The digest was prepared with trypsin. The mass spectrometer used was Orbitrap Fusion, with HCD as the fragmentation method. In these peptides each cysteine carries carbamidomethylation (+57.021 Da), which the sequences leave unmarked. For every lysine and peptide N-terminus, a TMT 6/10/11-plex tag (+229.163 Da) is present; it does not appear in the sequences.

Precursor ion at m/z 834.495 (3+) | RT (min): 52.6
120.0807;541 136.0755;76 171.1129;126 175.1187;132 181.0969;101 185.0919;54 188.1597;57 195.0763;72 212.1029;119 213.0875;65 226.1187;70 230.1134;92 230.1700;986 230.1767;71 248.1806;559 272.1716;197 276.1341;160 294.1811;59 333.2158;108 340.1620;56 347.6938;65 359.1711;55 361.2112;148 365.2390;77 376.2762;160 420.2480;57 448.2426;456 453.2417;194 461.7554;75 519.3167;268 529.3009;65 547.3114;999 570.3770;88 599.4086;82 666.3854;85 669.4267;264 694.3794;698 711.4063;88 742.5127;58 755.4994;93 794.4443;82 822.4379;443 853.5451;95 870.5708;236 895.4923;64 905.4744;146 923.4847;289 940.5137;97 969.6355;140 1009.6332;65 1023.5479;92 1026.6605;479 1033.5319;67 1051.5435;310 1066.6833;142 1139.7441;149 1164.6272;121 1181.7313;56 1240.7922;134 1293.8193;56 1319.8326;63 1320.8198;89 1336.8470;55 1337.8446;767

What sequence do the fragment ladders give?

At charge 3+, a precursor m/z of 834.495 gives a neutral mass of 2500.463 Da.

Here is the y series, read from the C-terminus and starting from water plus a proton (19.018):
y1 175.1187: +156.1009 = R
y2 272.1716: +97.0529 = P
y4 742.5127: +470.3411 = possibly K(+229.16) + L/I
y(n) 870.5708: +128.0581 = possibly Q, or A + G
y(n) 969.6355: +99.0647 = V
y(n) 1026.6605: +57.0250 = G
y(n) 1139.7441: +113.0836 = L/I
y(n) 1240.7922: +101.0481 = T
y(n) 1337.8446: +97.0524 = P
Delta mass, final y ion to intact peptide (MH+): 1163.63 = an unread stretch

We read the b series from the N-terminus, starting from a proton (1.007):
b1 361.2112: +360.2039 = M with the terminal +229.16
b2 448.2426: +87.0314 = S
b3 547.3114: +99.0688 = V
b4 694.3794: +147.0680 = F
b5 822.4379: +128.0585 = Q
b6 923.4847: +101.0468 = T
b7 1051.5435: +128.0588 = Q
b8 1164.6272: +113.0837 = L/I

Result: MSVFQTQLPTLGV[gap 128.0581][gap 470.3411]PR, incomplete where a mass is shown. L is written for L/I.

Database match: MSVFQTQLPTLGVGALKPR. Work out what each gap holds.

- GA: calculated 128.059, observed 128.0581
- LK[+229.1629]: calculated 470.342, observed 470.3411
Calculated mass 2500.461 Da; observed 2500.463 Da.

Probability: 99%
Fragment ions:
- y1, 175.1187
- y2, 272.1716
- y4, 742.5127
- y6, 870.5708
- y7, 969.6355
- y8, 1026.6605
- y9, 1139.7441
- y9^2+, 570.3770
- y10, 1240.7922
- y11, 1337.8446
- y11^2+, 669.4267
- b1, 361.2112
- b2, 448.2426
- b3, 547.3114
- b4, 694.3794
- b5, 822.4379
- b6, 923.4847
- b7, 1051.5435
- b8, 1164.6272
- y6-NH3, 853.5451
- y8-NH3, 1009.6332
- y11-H2O, 1319.8326
- y11-NH3, 1320.8198
- b3-H2O, 529.3009
- b6-H2O, 905.4744
- b7-H2O, 1033.5319
- a1, 333.2158
- a2, 420.2480
- a3, 519.3167
- a4, 666.3854
- a5, 794.4443
- a6, 895.4923
- a7, 1023.5479
- int. LG, 171.1129
- int. QT-H2O, 212.1029
- int. QT, 230.1134
- int. FQ, 276.1341
- int. GALK, 599.4086
- imm(F), 120.0807
- whole tag, 230.1700